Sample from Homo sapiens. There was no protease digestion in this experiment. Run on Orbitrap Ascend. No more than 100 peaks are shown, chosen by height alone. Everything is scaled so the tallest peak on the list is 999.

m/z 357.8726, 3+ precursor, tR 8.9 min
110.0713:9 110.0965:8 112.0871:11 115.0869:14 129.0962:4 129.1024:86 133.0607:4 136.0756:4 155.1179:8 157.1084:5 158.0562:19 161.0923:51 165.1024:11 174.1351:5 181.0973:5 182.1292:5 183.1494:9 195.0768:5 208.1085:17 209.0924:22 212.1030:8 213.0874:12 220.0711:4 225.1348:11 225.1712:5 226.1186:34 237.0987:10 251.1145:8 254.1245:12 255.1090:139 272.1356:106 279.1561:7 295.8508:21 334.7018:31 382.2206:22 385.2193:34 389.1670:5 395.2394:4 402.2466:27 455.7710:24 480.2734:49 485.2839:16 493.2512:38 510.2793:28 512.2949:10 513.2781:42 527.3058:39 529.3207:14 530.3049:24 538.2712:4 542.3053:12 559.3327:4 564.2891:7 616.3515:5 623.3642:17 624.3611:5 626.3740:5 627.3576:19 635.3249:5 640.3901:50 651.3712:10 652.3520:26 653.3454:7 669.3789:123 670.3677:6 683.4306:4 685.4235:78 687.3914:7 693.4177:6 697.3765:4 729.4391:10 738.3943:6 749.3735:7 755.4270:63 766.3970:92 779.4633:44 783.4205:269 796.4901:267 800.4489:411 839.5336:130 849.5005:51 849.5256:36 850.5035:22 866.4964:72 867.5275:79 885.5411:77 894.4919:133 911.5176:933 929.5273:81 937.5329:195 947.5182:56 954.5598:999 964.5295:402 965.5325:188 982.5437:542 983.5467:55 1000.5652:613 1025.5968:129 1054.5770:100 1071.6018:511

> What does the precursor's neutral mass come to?
1070.596 Da, the result of (m/z minus 1.00728) times 3.

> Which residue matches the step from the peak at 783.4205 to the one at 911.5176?
Taking the difference yields 128.0971, in agreement with lysine (K), residue mass 128.0950.

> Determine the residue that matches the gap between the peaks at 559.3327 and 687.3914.
The gap amounts to 128.0587; the matching residue is glutamine (Q) at residue mass 128.0586.

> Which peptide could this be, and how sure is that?
DRIQRNKAA
Probability: 99%

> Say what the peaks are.
911.5176  b7
1071.6018  precursor
783.4205  b6
255.1090  b2-NH3
894.4919  b7-NH3
669.3789  b5
272.1356  b2
766.3970  b6-NH3
755.4270  a6
161.0923  y2
513.2781  b4
527.3058  internal QRNK
385.2193  b3
652.3520  b5-NH3
485.2839  a4
542.3053  y5-NH3
254.1245  b2-H2O
112.0871  immonium R-NH3
512.2949  internal IQRN
651.3712  b5-H2O
687.3914  y6
670.3677  y6-NH3
559.3327  y5